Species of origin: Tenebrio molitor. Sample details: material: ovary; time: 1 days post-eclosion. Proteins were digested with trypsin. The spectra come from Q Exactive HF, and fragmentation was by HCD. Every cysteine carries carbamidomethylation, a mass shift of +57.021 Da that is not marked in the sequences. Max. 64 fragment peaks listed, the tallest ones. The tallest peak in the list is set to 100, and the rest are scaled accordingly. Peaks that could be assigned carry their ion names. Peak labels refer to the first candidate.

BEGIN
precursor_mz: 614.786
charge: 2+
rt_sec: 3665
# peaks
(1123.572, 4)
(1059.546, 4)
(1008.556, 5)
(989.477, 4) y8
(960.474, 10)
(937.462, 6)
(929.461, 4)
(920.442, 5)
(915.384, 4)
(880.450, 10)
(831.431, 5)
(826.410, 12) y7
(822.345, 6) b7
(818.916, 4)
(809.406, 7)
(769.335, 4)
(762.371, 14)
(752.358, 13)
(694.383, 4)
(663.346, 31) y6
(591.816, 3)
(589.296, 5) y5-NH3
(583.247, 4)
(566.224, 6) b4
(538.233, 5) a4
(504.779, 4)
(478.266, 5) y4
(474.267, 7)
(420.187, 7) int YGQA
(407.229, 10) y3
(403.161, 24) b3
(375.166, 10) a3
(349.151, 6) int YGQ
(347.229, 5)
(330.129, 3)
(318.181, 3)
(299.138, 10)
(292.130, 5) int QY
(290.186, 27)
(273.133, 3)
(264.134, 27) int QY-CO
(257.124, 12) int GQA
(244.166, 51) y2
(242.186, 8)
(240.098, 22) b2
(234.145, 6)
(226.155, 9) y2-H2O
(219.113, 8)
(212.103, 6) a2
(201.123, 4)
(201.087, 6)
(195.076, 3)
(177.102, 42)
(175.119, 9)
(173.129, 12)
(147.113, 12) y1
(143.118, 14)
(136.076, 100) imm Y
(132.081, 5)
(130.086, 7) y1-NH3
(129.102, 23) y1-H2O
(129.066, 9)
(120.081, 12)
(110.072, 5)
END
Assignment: (-17.03)-QQYYGQAYPK [0.99]
Modifications: cyclisation to pyroglutamate on the N-terminus; Elemental formula: C58H77N13O17; Backbone bonds with an ion: 7 of 9; Stretches of unproven order: Q1-Q2, G5-Q6